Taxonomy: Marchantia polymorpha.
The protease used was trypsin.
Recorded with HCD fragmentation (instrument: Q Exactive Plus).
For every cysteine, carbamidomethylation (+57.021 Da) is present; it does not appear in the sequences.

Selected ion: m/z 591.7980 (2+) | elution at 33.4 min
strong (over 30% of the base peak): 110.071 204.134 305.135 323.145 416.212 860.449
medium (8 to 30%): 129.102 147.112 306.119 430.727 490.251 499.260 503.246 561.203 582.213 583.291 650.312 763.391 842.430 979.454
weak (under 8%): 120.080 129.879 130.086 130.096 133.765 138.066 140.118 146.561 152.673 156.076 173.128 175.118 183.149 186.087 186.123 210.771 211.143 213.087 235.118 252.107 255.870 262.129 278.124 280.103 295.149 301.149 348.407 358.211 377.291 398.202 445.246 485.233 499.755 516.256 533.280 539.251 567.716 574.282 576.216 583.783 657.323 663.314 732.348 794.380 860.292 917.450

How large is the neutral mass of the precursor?
M = (m/z − 1.00728) × 2 = 1181.581 Da.

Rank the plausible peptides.
- ANHPIFSPDGK | 0.99

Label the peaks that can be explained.
ion	m/z
immonium H	110.071
immonium F	120.080
y1-H2O	129.102
y1-NH3	130.086
y1	147.112
int(PI-CO)	183.149
b2	186.087
y2-H2O	186.123
y2	204.134
int(PI)	211.143
int(PD)	213.087
int(HP)	235.118
int(NH)	252.107
a3	295.149
y3-H2O	301.149
b3-H2O	305.135
b3-NH3	306.119
b3	323.145
int(PIF)	358.211
y4-H2O	398.202
y4	416.212
y8²⁺	430.727
int(PIFS)	445.246
y5-H2O	485.233
y9-H2O²⁺	490.251
y9²⁺	499.260
y5	503.246
b5-NH3	516.256
b5	533.280
p-NH3²⁺	583.291
y6	650.312
int(PIFSPD)	657.323
b6-NH3	663.314
y7	763.391
y8-H2O	842.430
y8	860.449
b9	979.454